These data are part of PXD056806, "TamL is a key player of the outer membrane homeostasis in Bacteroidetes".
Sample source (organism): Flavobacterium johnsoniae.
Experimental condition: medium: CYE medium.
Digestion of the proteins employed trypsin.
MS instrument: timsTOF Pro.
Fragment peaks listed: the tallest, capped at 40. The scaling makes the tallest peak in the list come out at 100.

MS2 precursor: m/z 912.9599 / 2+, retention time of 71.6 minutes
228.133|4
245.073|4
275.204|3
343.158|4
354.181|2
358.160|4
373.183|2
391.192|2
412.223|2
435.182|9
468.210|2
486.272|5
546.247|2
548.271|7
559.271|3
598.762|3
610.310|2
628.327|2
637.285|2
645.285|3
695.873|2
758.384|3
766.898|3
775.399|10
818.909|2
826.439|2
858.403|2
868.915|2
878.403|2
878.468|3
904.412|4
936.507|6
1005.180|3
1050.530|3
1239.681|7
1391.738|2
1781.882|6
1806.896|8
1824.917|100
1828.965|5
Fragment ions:
| m/z | ion |
|---|---|
| 1824.917 | precursor |
| 775.399 | b7 |
| 435.182 | b4 |
| 548.271 | b5 |
| 275.204 | y2 |
| 1050.530 | y9 |
| 645.285 | b6-NH3 |
| 758.384 | b7-NH3 |
| 878.468 | y7 |
| 695.873 | y12++ |
Top candidate: TAFDINLN[Deamidated]GNNLFDKK 0.55
Neutral mass: 1823.905 Da